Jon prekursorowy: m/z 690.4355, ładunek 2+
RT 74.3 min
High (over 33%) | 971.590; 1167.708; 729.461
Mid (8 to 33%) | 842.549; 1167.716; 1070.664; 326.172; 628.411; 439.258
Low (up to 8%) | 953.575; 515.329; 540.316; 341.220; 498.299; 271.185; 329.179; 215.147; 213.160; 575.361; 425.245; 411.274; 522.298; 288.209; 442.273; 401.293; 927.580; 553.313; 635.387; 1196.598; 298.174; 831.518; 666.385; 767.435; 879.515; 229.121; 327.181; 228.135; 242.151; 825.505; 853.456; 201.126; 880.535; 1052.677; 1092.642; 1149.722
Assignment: IVPVEITINLLR (almost certain)
Modifications: none
Error: +1.2 ppm
Share of listed intensity explained: 82%
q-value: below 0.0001
Fragment assignments:
213.160 b2
228.135 IN internal
326.172 PVE internal
341.220 INL internal
401.293 y3
439.258 PVEI internal
498.299 y4-17
515.329 y4
575.361 y10-18(2+)
628.411 y5
729.461 y6
825.505 y7-17
842.549 y7
953.575 y8-18
971.590 y8
1070.664 y9
1167.708 y10

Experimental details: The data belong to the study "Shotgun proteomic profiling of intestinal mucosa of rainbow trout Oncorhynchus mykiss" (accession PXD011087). The material is from Oncorhynchus mykiss. Sample conditions: material: posterior intestinal mucosa; treatment: Yersinia ruckeri biotype 1 (CSF007-82) bath exposure; time: 3 days post exposure; extract: FASP tryptic digest. The protease used was trypsin. Instrument for these spectra: TripleTOF 5600.